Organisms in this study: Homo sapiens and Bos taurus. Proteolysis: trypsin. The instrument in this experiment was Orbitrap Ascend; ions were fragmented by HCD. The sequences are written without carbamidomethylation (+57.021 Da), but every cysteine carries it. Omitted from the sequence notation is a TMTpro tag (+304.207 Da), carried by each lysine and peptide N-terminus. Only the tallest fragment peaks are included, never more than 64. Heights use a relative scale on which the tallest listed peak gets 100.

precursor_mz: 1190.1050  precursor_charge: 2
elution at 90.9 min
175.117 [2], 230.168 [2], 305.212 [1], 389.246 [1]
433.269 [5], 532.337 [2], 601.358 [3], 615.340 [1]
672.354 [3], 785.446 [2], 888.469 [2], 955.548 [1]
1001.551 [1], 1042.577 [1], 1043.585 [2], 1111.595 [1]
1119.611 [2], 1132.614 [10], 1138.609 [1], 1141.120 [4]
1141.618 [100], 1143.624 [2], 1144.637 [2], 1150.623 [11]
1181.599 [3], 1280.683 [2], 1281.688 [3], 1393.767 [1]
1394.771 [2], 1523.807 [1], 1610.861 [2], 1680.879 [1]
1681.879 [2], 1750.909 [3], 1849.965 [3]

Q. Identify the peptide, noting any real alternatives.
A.
* QVS(+79.97)ASELHTSGILGPETLR 0.95

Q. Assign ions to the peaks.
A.
- 175.117: y1
- 305.212: whole tag
- 389.246: y3
- 433.269: b1
- 532.337: b2
- 601.358: b3-H3PO4
- 615.340: y5
- 785.446: y7
- 888.469: b6-H3PO4
- 955.548: y9
- 1001.551: b7-H3PO4
- 1042.577: y10
- 1043.585: y10 M+1
- 1138.609: b8-H3PO4
- 1141.120: precursor-H3PO4^2+
- 1143.624: y11
- 1144.637: y11 M+1
- 1181.599: precursor-NH3^2+
- 1280.683: y12
- 1281.688: y12 M+1
- 1393.767: y13
- 1680.879: y16

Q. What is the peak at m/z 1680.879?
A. The peak at m/z 1680.879 is assigned to y16, which represents the last 16 residues (ASELHTSGILGPETLR), charge 1+.

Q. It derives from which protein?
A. Epiplakin (EPPK1, P58107, Homo sapiens), residues 2716 to 2734 (other genes whose proteins hold it: 1).